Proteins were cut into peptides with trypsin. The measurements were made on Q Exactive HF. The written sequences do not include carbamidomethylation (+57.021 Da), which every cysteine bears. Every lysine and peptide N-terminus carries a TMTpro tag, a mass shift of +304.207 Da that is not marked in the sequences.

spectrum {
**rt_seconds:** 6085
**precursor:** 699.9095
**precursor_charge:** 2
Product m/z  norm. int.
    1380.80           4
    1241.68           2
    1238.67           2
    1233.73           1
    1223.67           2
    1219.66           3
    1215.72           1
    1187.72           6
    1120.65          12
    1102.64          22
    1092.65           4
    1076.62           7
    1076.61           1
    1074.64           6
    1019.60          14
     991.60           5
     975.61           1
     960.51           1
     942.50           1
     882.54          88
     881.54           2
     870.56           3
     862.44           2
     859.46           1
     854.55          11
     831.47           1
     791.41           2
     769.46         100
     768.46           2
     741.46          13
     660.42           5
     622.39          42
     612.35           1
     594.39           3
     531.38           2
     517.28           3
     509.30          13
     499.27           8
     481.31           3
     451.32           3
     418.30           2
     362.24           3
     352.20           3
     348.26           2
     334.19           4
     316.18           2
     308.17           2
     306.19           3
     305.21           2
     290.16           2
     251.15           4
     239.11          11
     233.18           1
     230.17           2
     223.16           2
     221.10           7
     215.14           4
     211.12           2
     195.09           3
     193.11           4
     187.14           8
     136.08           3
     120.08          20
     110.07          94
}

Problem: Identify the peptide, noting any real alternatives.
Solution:
#1 GFLFLHTLF, 99%

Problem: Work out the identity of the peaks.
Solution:
110.07: H immonium
120.08: F immonium
187.14: TL-28 internal
211.12: HT-28 internal
215.14: TL internal
221.10: HT-18 internal
223.16: LH-28 internal
239.11: HT internal
251.15: LH internal
305.21: tag ion
334.19: LHT-18 internal
352.20: LHT internal
362.24: b1
481.31: a2
499.27: y4-18
509.30: b2
517.28: y4
594.39: a3
612.35: y5-18
622.39: b3
741.46: a4
769.46: b4
854.55: a5
882.54: b5
991.60: a6
1019.60: b6
1092.65: a7
1102.64: b7-18
1120.65: b7
1215.72: b8-18
1233.73: b8

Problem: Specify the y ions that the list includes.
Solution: y4.